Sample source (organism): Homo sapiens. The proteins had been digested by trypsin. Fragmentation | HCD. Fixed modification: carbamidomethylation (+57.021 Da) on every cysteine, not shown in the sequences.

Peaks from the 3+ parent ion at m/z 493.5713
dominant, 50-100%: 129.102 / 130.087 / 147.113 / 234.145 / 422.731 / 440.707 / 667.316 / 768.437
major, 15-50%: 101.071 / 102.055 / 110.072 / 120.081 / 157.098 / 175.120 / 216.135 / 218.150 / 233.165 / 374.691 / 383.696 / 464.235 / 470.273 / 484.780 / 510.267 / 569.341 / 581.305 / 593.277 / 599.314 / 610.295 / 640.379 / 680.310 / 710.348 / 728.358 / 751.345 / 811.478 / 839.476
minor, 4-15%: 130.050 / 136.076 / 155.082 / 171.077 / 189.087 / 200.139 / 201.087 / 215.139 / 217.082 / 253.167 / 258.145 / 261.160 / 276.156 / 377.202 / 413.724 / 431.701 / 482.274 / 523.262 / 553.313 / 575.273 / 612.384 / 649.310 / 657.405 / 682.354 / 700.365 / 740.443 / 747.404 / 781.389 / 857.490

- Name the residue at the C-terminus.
  Lysine (K).

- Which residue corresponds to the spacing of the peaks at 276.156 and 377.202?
  That is a gap of 101.046, so it matches threonine (T) (residue mass 101.048).

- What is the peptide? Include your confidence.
  1. ELREAEASESTEK: 99%

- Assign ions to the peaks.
  102.055 a1+; 129.102 y1-H2O+; 130.087 y1-NH3+; 147.113 y1+; 215.139 a2+; 258.145 y2-H2O+; 276.156 y2+; 377.202 y3+; 464.235 y4+; 470.273 int LREA; 510.267 b4-H2O+; 575.273 y5-H2O+; 581.305 b5-H2O+; 593.277 y5+; 599.314 b5+; 680.310 y6+; 700.365 a6+; 710.348 b6-H2O+; 728.358 b6+; 751.345 y7+; 781.389 b7-H2O+

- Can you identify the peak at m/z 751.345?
  The peak at m/z 751.345 belongs to y7+, i.e. the last 7 residues (ASESTEK), charge 1+.

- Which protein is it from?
  Nucleolar complex protein 3 homolog (NOC3L, Q8WTT2), residues 474 to 486.